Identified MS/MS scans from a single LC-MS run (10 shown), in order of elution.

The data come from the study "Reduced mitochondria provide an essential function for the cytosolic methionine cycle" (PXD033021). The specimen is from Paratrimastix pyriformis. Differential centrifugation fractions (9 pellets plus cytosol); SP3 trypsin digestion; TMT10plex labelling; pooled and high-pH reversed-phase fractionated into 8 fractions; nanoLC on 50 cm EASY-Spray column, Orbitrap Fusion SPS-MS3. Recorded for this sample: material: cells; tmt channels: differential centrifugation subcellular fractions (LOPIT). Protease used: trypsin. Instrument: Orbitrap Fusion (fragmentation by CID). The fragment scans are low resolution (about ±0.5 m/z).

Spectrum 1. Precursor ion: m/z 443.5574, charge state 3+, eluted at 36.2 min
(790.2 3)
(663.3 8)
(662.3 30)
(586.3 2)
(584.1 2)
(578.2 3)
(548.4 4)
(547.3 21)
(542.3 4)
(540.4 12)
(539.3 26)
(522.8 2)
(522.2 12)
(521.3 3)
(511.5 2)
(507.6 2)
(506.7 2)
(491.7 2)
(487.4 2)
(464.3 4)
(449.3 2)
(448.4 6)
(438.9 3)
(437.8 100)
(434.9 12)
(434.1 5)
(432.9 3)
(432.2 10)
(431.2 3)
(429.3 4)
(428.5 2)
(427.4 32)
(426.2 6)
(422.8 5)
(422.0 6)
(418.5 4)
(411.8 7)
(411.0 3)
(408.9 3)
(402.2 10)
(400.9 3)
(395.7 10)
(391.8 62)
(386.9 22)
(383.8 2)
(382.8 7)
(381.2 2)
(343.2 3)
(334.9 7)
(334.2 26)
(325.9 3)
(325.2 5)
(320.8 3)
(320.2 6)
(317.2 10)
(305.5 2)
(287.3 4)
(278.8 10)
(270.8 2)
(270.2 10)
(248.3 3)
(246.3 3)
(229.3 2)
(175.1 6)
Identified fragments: 175.1 -> y1 +R, 317.2 -> y3 +AA, 547.3 -> y5 +VM, 662.3 -> y6 +D, 395.7 -> y7^2 +Q, 464.3 -> y8^2 +H, 402.2 -> b2 +(tmt)-GD, 539.3 -> b3 +H, 270.2 -> b3^2, 334.2 -> b4^2 +Q, 391.8 -> b5^2 +D, 506.7 -> b7^2 +VM, 431.2 -> y4-17, 386.9 -> y7-18^2, 521.3 -> b3-18, 432.2 -> b6-18^2, 522.2 -> y9^2 or b3-17, 437.8 -> prec-18^3, 540.4 -> b3 isotope, 548.4 -> y5 isotope, 663.3 -> y6 isotope
Best candidate: (tmt)-GDHQDVMAAR (confident, 99%)
PTMs: a TMT 6/10/11-plex tag on the N-terminus | Calculated monoisotopic mass: 1327.6506 Da | Matched intensity: 67% | Precursor neutral mass: 1327.650 Da

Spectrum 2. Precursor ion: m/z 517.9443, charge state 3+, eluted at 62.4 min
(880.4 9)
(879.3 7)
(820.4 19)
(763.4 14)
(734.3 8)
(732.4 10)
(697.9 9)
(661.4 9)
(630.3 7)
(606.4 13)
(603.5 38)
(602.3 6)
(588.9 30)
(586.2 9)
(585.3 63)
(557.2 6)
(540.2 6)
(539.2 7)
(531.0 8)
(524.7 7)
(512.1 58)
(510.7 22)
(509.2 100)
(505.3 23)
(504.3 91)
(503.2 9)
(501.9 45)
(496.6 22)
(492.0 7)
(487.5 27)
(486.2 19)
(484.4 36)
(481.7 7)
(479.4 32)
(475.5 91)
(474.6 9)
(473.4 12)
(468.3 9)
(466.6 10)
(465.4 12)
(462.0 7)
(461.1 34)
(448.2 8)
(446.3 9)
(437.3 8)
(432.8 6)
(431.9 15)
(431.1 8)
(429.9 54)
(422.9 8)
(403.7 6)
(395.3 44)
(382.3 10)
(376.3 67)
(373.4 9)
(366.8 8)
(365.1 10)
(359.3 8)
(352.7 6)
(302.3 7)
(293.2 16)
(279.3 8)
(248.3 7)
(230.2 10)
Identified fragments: 376.3 -> y1 +K(tmt), 504.3 -> y2 +Q, 603.5 -> y3 +V, 302.3 -> y3^2, 763.4 -> y4 +C(cam), 382.3 -> y4^2, 820.4 -> y5 +G, 484.4 -> y6^2 +F, 448.2 -> b2 +(tmt)-MS, 585.3 -> b3 +H, 293.2 -> b3^2, 732.4 -> b4 +F, 366.8 -> b4^2, 395.3 -> b5^2 +G, 475.5 -> b6^2 +C(cam), 524.7 -> b7^2 +V, 588.9 -> b8^2 +Q, 359.3 -> y1-17, 557.2 -> a3, 512.1 -> prec-18^3, 505.3 -> y2 isotope, 586.2 -> b3 isotope
Best candidate: (tmt)-MSHFGC(cam)VQK(tmt) (confident, 99%)
PTMs: a TMT 6/10/11-plex tag on the N-terminus, carbamidomethylation on C6 and a TMT 6/10/11-plex tag on K9 | Calculated monoisotopic mass: 1550.8103 Da | Matched intensity: 51% | Species: Paratrimastix pyriformis | Precursor neutral mass: 1550.811 Da

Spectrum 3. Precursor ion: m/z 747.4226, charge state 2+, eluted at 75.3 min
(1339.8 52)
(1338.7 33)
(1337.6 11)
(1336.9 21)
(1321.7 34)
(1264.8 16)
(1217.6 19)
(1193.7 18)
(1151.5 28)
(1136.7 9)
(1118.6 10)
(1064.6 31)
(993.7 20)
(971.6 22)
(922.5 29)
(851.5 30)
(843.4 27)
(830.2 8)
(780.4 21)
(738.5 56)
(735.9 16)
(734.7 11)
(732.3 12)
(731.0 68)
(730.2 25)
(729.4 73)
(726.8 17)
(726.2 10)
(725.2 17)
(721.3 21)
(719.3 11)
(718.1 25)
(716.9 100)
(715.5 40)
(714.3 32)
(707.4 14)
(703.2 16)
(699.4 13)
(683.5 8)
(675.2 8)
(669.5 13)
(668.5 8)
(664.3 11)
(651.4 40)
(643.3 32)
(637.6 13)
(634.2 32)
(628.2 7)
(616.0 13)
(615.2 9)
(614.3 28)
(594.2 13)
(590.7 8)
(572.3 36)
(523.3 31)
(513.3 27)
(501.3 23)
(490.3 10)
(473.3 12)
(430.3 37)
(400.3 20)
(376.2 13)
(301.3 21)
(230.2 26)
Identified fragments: 376.2 -> y1 +K(tmt), 523.3 -> y2 +F, 651.4 -> y3 +Q, 780.4 -> y4 +E, 851.5 -> y5 +A, 922.5 -> y6 +A, 1064.6 -> y8 +AA, 1193.7 -> y9 +Q(deam), 301.3 -> b1 +(tmt)-A, 430.3 -> b2 +Q(deam), 501.3 -> b3 +A, 572.3 -> b4 +A, 643.3 -> b5 +A, 714.3 -> b6 +A, 843.4 -> b7 +E, 971.6 -> b8 +Q, 1118.6 -> b9 +F, 473.3 -> a3, 738.5 -> prec-18^2
Best candidate: (tmt)-AQ(deam)AAAAEQFK(tmt) (confident, 99%)
PTMs: a TMT 6/10/11-plex tag on the N-terminus, deamidation on Q2 and a TMT 6/10/11-plex tag on K10 | Calculated monoisotopic mass: 1492.8291 Da | Matched intensity: 34% | Species: Paratrimastix pyriformis | Precursor neutral mass: 1492.831 Da

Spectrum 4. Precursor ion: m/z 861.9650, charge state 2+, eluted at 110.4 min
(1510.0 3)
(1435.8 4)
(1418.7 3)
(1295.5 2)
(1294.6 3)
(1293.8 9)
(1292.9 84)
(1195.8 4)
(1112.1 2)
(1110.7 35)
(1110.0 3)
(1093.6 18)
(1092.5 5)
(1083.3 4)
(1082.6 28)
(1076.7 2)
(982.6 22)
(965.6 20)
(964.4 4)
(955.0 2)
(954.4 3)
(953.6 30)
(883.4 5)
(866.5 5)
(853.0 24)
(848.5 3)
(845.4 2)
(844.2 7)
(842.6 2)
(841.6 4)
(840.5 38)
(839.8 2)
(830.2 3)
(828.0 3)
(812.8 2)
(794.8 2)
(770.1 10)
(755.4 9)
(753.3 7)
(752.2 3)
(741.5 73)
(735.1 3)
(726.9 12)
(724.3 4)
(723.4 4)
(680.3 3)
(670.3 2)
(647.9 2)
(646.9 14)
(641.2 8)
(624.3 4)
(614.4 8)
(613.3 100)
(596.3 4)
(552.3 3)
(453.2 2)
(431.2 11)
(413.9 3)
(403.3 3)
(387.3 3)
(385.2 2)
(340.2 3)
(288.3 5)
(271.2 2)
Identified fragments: 288.3 -> y2 +LR, 387.3 -> y3 +V, 613.3 -> y5 +PE, 741.5 -> y6 +Q, 840.5 -> y7 +V, 953.6 -> y8 +L, 1082.6 -> y9 +E, 1195.8 -> y10 +I, 1292.9 -> y11 +P, 646.9 -> y11^2, 726.9 -> y12^2 +C(cam), 755.4 -> y13^2 +G, 431.2 -> b4, 641.2 -> b6 +PI, 883.4 -> b8 +EL, 982.6 -> b9 +V, 1110.7 -> b10 +Q, 596.3 -> y5-17, 723.4 -> y6-18, 624.3 -> b6-17, 753.3 -> b7-17, 866.5 -> b8-17, 964.4 -> b9-18, 965.6 -> b9-17, 1092.5 -> b10-18, 1093.6 -> b10-17, 1418.7 -> b13-17, 403.3 -> a4, 853.0 -> prec-18^2, 614.4 -> y5 isotope, 841.6 -> y7 isotope, 1293.8 -> y11 isotope
Best candidate: VNGC(cam)PIELVQPEVLR (confident, 99%)
PTMs: carbamidomethylation on C4 | Calculated monoisotopic mass: 1721.9134 Da | Matched intensity: 86% | Species: Paratrimastix pyriformis | Precursor neutral mass: 1721.915 Da

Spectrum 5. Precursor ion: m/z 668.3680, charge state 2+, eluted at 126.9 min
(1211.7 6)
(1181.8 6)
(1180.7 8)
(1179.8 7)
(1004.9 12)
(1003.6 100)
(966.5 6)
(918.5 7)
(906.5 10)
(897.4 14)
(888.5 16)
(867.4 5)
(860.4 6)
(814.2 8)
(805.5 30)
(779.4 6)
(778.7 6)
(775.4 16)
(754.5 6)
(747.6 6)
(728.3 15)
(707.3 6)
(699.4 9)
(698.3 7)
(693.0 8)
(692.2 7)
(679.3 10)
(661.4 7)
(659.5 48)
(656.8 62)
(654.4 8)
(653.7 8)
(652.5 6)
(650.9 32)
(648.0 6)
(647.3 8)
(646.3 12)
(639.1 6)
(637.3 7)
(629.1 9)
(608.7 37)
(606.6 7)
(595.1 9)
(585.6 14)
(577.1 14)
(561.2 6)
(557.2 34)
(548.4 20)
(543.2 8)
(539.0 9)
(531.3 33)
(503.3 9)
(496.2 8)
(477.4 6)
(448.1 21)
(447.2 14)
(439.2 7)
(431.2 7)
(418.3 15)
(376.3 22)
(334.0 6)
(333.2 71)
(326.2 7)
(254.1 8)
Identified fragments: 333.2 -> y3 +GTR, 448.1 -> y4 +N(deam), 561.2 -> y5 +L, 805.5 -> y7 +PF, 918.5 -> y8 +L, 418.3 -> b2 +(tmt)-GM, 531.3 -> b3 +L, 775.4 -> b5 +PF, 888.5 -> b6 +L, 1003.6 -> b7 +N(deam), 431.2 -> y4-17, 503.3 -> a3, 659.5 -> prec-18^2
Best candidate: (tmt)-GMLPFLN(deam)GTR (confident, 98%)
PTMs: a TMT 6/10/11-plex tag on the N-terminus and deamidation on N7 | Calculated monoisotopic mass: 1334.7219 Da | Matched intensity: 40% | Species: Paratrimastix pyriformis | Precursor neutral mass: 1334.721 Da

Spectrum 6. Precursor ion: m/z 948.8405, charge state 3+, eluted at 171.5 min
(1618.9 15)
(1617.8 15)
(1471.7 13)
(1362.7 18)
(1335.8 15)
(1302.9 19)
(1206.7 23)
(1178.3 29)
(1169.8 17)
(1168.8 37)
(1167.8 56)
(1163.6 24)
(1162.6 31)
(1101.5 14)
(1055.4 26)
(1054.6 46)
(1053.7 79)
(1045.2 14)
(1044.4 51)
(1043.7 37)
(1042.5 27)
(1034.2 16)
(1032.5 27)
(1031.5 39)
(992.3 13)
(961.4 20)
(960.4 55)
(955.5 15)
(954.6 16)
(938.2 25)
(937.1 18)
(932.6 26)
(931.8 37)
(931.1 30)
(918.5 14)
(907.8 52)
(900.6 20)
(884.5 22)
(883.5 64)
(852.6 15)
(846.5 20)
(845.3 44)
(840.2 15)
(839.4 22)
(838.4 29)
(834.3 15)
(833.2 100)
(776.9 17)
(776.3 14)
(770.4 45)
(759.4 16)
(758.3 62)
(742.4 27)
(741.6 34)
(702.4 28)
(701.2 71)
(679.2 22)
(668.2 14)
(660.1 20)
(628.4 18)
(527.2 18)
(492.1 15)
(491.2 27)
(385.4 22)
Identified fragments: 491.2 -> y4, 701.2 -> y6 +PL, 758.3 -> y7 +G, 845.3 -> y8 +S, 960.4 -> y9 +D, 1031.5 -> y10 +A, 1162.6 -> y11 +M, 1362.7 -> y13 +SL, 628.4 -> b4, 770.4 -> b6 +AA, 883.5 -> b7 +L, 954.6 -> b8 +A, 1053.7 -> b9 +V, 1167.8 -> b10 +N, 741.6 -> b13^2 +PAF, 907.8 -> b16^2 +SLM, 1044.4 -> b19^2 +ADS, 937.1 -> y18-18^2, 833.2 -> b15-18^2, 1335.8 -> b12 or b25^2, 702.4 -> y6 isotope, 759.4 -> y7 isotope, 846.5 -> y8 isotope, 884.5 -> b7 isotope, 961.4 -> y9 isotope, 1032.5 -> y10 isotope, 1054.6 -> b9 isotope, 1163.6 -> y11 isotope, 1168.8 -> b10 isotope
Best candidate: (tmt)-ELGVAALAVNPAFSLMADSGPLGC(cam)VR (confident, 99%)
PTMs: a TMT 6/10/11-plex tag on the N-terminus and carbamidomethylation on C24 | Calculated monoisotopic mass: 2843.4877 Da | Matched intensity: 61% | Species: Paratrimastix pyriformis | Precursor neutral mass: 2843.500 Da

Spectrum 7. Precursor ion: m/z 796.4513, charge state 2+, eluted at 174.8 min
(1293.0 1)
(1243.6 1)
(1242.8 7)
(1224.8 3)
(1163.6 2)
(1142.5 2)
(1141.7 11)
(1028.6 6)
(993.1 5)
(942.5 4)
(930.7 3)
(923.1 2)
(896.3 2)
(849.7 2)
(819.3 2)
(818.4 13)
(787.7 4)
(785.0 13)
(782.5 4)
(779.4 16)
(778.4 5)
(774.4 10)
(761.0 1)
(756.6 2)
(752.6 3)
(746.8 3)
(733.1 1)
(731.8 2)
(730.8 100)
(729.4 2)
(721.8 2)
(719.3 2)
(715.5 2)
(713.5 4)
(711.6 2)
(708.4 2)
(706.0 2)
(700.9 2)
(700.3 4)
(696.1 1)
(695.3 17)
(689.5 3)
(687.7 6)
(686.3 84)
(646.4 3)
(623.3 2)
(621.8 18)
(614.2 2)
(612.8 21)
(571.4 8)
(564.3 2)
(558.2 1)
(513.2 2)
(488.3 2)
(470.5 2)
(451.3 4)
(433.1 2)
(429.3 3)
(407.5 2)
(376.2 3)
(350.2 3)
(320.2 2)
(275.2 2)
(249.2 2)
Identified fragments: 350.2 -> y3 +FAL, 451.3 -> y4 +T, 564.3 -> y5 +L, 774.4 -> y7 +PL, 1163.6 -> y10 +PYE, 429.3 -> b2 +(tmt)-AQ, 818.4 -> b5 +PYE, 1028.6 -> b7 +PL, 1141.7 -> b8 +L, 1242.8 -> b9 +T, 1224.8 -> b9-18, 819.3 -> b5 isotope, 1142.5 -> b8 isotope, 1243.6 -> b9 isotope
Best candidate: (tmt)-AQPYEPLLTFAL (fairly confident, 90%)
PTMs: a TMT 6/10/11-plex tag on the N-terminus | Calculated monoisotopic mass: 1590.8860 Da | Matched intensity: 15% | Species: Paratrimastix pyriformis | Precursor neutral mass: 1590.888 Da

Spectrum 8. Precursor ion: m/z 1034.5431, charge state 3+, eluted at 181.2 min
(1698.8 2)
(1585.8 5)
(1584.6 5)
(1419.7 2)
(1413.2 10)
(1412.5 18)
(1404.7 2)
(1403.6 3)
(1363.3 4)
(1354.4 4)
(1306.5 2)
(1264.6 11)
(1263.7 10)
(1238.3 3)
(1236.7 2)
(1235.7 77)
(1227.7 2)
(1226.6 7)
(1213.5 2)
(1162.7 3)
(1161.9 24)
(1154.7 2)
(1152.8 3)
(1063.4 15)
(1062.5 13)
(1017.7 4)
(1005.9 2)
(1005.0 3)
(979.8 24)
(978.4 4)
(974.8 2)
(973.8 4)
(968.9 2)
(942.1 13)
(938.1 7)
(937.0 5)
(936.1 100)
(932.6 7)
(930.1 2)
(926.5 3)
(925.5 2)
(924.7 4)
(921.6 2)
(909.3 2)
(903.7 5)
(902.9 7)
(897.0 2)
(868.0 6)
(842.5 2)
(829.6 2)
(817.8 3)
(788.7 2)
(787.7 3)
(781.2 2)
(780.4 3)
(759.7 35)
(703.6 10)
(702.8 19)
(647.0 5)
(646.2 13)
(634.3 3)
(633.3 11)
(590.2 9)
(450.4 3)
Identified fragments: 633.3 -> y6, 780.4 -> y7 +F, 978.4 -> y9 +PT, 1584.6 -> y14, 590.2 -> b6^2, 646.2 -> b7^2 +I, 702.8 -> b8^2 +I, 759.7 -> b9^2 +L, 868.0 -> b11^2 +GC(cam), 1005.0 -> b13^2 +NC(cam), 1062.5 -> b14^2 +D, 1161.9 -> b16^2 +PT, 1412.5 -> b21^2, 1263.7 -> b18^2 or a7, 634.3 -> y6 isotope, 1585.8 -> y14 isotope
Best candidate: (tmt)-LK(tmt)DAYEIILGC(cam)NC(cam)DPTFGPTVLF (confident, 99%)
PTMs: a TMT 6/10/11-plex tag on the N-terminus, a TMT 6/10/11-plex tag on K2, carbamidomethylation on C11 and carbamidomethylation on C13 | Calculated monoisotopic mass: 3100.6019 Da | Matched intensity: 32% | Species: Paratrimastix pyriformis | Precursor neutral mass: 3100.607 Da

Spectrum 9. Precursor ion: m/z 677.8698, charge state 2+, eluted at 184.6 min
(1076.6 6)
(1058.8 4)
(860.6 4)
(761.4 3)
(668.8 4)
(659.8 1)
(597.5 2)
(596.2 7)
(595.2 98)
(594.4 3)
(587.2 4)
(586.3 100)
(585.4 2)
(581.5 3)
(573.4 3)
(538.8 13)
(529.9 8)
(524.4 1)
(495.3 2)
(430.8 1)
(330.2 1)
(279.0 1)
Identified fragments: 495.3 -> y4, 594.4 -> y5 +V, 573.4 -> b3 +(tmt)-MLV, 761.4 -> b5 +GM, 860.6 -> b6 +V, 1076.6 -> b8 +DT, 1058.8 -> b8-18, 668.8 -> prec-18^2
Best candidate: (tmt)-MLVGMVDTIF (fairly confident, 90%)
PTMs: a TMT 6/10/11-plex tag on the N-terminus | Calculated monoisotopic mass: 1353.7239 Da | Matched intensity: 10% | Species: Paratrimastix pyriformis | Precursor neutral mass: 1353.725 Da

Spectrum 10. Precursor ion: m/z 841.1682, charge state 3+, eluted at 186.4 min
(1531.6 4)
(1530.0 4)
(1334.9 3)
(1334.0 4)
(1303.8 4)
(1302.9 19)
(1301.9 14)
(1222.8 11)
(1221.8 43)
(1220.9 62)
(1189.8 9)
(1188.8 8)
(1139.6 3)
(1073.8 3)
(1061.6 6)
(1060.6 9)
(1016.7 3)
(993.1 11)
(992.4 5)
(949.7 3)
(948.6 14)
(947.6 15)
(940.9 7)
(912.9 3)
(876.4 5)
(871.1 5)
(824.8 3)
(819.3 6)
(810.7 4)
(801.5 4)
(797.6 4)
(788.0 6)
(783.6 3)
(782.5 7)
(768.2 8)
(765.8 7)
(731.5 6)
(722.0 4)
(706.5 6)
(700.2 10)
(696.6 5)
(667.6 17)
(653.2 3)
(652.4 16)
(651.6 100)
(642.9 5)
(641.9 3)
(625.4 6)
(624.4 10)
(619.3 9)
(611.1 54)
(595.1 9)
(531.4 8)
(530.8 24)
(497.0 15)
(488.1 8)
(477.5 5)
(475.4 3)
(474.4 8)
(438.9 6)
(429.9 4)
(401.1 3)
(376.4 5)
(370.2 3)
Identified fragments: 376.4 -> y1 +K(tmt), 477.5 -> y2 +T, 624.4 -> y3 +F, 782.5 -> y5 +SA, 497.0 -> y7^2 +PL, 1220.9 -> y9 +PM, 611.1 -> y9^2, 667.6 -> y10^2 +L, 731.5 -> y11^2 +Q, 788.0 -> y12^2 +L, 619.3 -> b3 +(tmt)-YLL, 706.5 -> b4 +S, 876.4 -> b6 +IG, 947.6 -> b7 +A, 1060.6 -> b8 +L, 530.8 -> b8^2, 1188.8 -> b9 +Q, 595.1 -> b9^2, 1301.9 -> b10 +L, 651.6 -> b10^2, 700.2 -> b11^2 +P, 1530.0 -> b12 +M, 1073.8 -> b18^2, 801.5 -> b5-18, 783.6 -> y5 isotope, 1061.6 -> b8 isotope, 1221.8 -> y9 isotope
Best candidate: (tmt)-YLLSIGALQLPMPLSAFTK(tmt) (confident, 99%)
PTMs: a TMT 6/10/11-plex tag on the N-terminus and a TMT 6/10/11-plex tag on K19 | Calculated monoisotopic mass: 2520.4795 Da | Matched intensity: 67% | Species: Paratrimastix pyriformis | Precursor neutral mass: 2520.483 Da